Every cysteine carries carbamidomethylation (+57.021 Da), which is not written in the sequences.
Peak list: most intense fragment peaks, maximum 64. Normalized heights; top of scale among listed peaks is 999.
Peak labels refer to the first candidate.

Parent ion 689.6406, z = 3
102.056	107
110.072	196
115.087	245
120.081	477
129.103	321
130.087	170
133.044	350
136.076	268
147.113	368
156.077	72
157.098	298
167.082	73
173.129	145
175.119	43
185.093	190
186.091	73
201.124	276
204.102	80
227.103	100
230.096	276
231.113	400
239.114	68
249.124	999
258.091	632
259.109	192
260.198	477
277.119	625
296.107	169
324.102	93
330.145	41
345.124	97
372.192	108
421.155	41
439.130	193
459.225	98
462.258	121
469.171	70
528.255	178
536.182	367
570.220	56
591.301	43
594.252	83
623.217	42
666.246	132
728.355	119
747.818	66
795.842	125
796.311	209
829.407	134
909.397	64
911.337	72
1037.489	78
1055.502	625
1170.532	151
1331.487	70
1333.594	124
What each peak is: [(147.113, "y1"), (260.198, "y2"), (462.258, "y4"), (591.301, "y5"), (728.355, "y6"), (829.407, "y7"), (1055.502, "y9"), (528.255, "y9++"), (1170.532, "y10"), (1333.594, "y11"), (795.842, "y13++"), (277.119, "b2"), (129.103, "y1-H2O"), (130.087, "y1-NH3"), (1037.489, "y9-H2O"), (259.109, "b2-H2O"), (372.192, "b3-H2O"), (459.225, "b4-H2O"), (102.056, "a1"), (249.124, "a2"), (157.098, "internal-SP-CO"), (167.082, "internal-SP-H2O"), (173.129, "internal-IS-CO"), (185.093, "internal-SP"), (201.124, "internal-IS"), (227.103, "internal-PE"), (230.096, "internal-PC-CO"), (239.114, "internal-TH"), (258.091, "internal-PC"), (296.107, "internal-CY-CO"), (324.102, "internal-CY"), (345.124, "internal-SPC"), (421.155, "internal-PCY"), (439.130, "internal-CYD"), (469.171, "internal-HESD"), (536.182, "internal-PCYD"), (594.252, "internal-PETHE"), (110.072, "immonium H"), (120.081, "immonium F"), (133.044, "immonium C(cam)"), (136.076, "immonium Y")]
Shortlist:
  EFISPCYDPETHESDLK, 99%
Formula: C90H131N21O33S; Share of listed intensity explained: 85%; From protein: Granzyme A (GZMA, F6TIE2); Position in protein: 159-175; Organism: Equus caballus; Order not fixed by the main ion series: E1-F2, I3-S4, P5-C6, P9-E10, S14-D15

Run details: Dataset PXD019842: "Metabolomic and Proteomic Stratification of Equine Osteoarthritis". Taxon: Equus caballus. The sample: material: synovial fluid; extract: ProteoMiner depleted. Proteolytic enzyme: trypsin. Data were collected on Q Exactive.